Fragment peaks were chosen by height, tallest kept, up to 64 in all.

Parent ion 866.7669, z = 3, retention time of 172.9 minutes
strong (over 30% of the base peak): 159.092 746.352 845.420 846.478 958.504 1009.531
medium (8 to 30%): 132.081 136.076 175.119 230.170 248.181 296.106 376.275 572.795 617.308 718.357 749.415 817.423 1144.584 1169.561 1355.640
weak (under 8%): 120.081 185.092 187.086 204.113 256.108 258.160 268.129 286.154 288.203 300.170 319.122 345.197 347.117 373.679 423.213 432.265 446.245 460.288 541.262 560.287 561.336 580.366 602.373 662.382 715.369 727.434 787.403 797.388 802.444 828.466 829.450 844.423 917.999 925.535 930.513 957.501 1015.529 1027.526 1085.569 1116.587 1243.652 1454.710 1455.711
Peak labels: y1 at 175.119 | y2 at 288.203 | y4 at 460.288 | y5 at 561.336 | y6 at 662.382 | y7 at 749.415 | y9 at 1009.531 | y10 at 1169.561 | y11 at 1355.640 | y12 at 1454.710 | b1 at 345.197 | b2 at 446.245 | b3 at 560.287 | b4 at 617.308 | b5 at 746.352 | b6 at 845.420 | b7 at 958.504 | b8 at 1144.584 | b9 at 1243.652 | a5 at 718.357 | a6 at 817.423 | a7 at 930.513 | a8 at 1116.587 | int(PS) at 185.092 | int(WV-CO) at 258.160 | int(WV) at 286.154 | int(LW) at 300.170 | int(WC(+57.02)-CO) at 319.122 | int(WC(+57.02)) at 347.117 | immonium Y at 136.076 | immonium W at 159.092 | intact tag at 230.170 | y12 isotope at 1455.711
Matches:
* (+229.16)-DTNGEVLWVWC(+57.02)YPSTTATLR (confidence 0.99)
Precursor error: +0.1 ppm; Matched intensity: 75%; Stretches of unproven order: Y12-P13, A17-T18

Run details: Sample origin: Homo sapiens. Conditions of this sample: material: lung tissue; clinical group: never-smoker lung adenocarcinoma without EGFR or ALK alteration; extract: tryptic peptides, high-pH reversed-phase fraction, global proteome; fraction: 1. Digestion: trypsin. The measurements used Q Exactive as the mass spectrometer and HCD for fragmentation.